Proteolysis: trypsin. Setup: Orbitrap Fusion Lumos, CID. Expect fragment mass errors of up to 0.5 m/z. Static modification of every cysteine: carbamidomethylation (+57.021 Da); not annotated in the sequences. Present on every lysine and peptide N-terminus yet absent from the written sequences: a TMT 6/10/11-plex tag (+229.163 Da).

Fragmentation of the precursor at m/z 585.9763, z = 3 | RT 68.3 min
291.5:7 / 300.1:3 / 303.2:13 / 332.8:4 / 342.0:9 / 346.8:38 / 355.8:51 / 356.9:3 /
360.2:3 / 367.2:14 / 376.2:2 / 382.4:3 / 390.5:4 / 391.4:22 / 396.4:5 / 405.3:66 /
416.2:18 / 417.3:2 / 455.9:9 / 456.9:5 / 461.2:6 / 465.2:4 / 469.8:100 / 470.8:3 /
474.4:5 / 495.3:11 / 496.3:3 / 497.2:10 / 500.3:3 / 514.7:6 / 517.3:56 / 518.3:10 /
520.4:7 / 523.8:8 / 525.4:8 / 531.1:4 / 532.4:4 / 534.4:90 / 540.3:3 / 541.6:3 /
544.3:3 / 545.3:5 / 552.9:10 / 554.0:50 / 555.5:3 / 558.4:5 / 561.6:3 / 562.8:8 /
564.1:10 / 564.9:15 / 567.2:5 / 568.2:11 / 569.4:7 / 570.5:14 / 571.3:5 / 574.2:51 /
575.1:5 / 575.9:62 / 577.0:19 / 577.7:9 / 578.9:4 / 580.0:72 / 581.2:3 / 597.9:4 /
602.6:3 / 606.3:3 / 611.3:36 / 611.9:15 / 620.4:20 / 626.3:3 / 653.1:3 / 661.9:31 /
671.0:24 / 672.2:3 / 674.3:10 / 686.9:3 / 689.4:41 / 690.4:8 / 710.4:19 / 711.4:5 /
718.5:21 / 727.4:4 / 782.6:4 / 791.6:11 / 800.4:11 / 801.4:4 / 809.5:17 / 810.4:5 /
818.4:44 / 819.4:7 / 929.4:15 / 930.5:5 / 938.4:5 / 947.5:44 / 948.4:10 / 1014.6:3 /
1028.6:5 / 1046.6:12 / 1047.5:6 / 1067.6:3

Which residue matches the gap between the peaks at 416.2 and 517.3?
It works out to 101.1, which fits threonine (T) (residue mass 101.0).

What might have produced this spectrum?
#1 HQSQVEETATLQR	0.99

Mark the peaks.
469.8: b6^2+
534.4: b7^2+
580.0: p-H2O^3+
405.3: b5^2+
575.9: b8-H2O^2+
517.3: y4
355.8: b4^2+
947.5: y8
818.4: y7
689.4: y6
611.3: b9-H2O^2+
661.9: b10-H2O^2+
671.0: b10^2+
718.5: b11-H2O^2+
620.4: b9^2+
710.4: b4
416.2: y3
809.5: b5
929.4: y8-H2O
367.2: b1
303.2: y2
1046.6: y9
791.6: b12^2+
800.4: y7-H2O
495.3: b2
948.4: y8 iso1
518.3: y4 iso1
523.8: y9^2+
690.4: y6 iso1
819.4: y7 iso1
1047.5: y9 iso1
938.4: b6
711.4: b4 iso1
810.4: b5 iso1
727.4: b11^2+
496.3: b2 iso1
1067.6: b7
500.3: y4-NH3
417.3: y3 iso1

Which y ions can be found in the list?
y2, y3, y4, y6, y7, y8 and y9.

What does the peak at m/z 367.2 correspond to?
What appears at m/z 367.2 is b1, namely the first residue (H), charge 1+.

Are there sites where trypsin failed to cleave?
None were missed.

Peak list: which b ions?
b1, b2, b4, b5, b6, b7, b9, b10, b11 and b12.